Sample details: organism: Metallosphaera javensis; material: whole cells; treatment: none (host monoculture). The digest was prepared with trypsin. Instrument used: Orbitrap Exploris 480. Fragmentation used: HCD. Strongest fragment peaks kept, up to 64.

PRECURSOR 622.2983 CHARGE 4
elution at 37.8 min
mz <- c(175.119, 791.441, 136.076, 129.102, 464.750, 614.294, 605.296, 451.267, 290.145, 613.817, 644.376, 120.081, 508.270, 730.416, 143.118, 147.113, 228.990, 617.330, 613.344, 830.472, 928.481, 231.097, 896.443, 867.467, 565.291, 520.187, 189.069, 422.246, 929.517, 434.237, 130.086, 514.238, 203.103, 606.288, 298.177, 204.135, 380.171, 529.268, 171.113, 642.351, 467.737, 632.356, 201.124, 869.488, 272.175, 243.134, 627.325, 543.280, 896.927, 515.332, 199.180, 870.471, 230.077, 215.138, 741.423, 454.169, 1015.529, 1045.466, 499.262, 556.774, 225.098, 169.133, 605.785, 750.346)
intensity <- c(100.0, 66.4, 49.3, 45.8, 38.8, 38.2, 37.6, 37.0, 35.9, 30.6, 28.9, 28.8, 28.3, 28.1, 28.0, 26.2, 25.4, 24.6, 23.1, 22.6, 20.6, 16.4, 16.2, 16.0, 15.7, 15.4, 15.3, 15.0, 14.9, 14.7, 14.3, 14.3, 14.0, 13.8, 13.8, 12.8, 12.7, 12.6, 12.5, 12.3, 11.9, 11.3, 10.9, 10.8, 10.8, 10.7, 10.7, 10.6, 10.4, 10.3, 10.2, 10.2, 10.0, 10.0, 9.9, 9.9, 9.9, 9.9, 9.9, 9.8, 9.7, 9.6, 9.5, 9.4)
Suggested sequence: MGIETVAVDRYDMAPAM[Oxidation]HVAHR
Probability: 0.55
Neutral mass: 2485.164 Da
Assignments: 136.076 imm(Y), 175.119 y1, 189.069 b2, 467.737 y8++, 514.238 b5-H2O, 870.471 y8-CH4SO